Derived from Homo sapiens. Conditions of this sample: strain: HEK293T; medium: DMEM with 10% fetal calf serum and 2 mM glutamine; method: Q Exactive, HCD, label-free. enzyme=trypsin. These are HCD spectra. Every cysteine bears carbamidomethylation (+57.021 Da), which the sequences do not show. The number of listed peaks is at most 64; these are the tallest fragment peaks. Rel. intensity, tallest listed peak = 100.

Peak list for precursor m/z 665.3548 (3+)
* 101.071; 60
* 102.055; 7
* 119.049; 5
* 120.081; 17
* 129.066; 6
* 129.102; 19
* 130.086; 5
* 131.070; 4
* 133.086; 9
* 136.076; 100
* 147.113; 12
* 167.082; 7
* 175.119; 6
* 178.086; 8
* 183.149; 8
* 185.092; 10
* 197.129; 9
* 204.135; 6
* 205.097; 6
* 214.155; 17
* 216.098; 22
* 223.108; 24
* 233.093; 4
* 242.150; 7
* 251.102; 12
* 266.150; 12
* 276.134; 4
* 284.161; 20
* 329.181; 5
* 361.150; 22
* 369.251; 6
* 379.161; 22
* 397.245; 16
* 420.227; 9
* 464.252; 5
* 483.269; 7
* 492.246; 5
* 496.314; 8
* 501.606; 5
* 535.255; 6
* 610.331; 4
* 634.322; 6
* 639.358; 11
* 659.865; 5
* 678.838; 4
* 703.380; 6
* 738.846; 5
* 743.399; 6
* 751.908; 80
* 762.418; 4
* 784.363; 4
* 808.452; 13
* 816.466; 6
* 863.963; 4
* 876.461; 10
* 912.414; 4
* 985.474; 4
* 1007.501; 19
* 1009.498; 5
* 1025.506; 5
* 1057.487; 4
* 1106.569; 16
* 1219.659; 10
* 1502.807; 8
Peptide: YSQIPSVLVMNKVDCLK
Confidence: 0.99
Other contenders: n/a
Modified residues: only the fixed ones; Chemical formula: C88H148N22O26S2; Calculated mass: 1993.0377 Da; Mass error: +2.5 ppm; Explained intensity: 79%; Bonds covered: 14 of 16; From protein: GTPase Era, mitochondrial (ERAL1, O75616); Location: 226-242; Protein's organism: Homo sapiens
Peak identities: {"101.071": "imm(Q)", "129.102": "y1-H2O", "130.086": "y1-NH3", "136.076": "imm(Y)", "147.113": "y1", "167.082": "int. PS-H2O", "185.092": "int. PS", "214.155": "int. QI-CO", "216.098": "int. SQ", "223.108": "a2", "233.093": "b2-H2O", "242.150": "int. QI", "251.102": "b2", "266.150": "int. PSV-H2O", "284.161": "int. PSV", "329.181": "int. SQI", "361.150": "b3-H2O", "379.161": "b3", "397.245": "int. IPSV", "420.227": "y3", "464.252": "a4", "492.246": "b4", "496.314": "int. PSVLV", "535.255": "y4", "610.331": "y10++", "634.322": "y5", "659.865": "y11++", "703.380": "y12++", "743.399": "y13-NH3++", "751.908": "y13++", "762.418": "y6", "808.452": "y14++", "863.963": "y15-NH3++", "876.461": "y7", "1007.501": "y8", "1106.569": "y9", "1219.659": "y10", "1502.807": "y13"}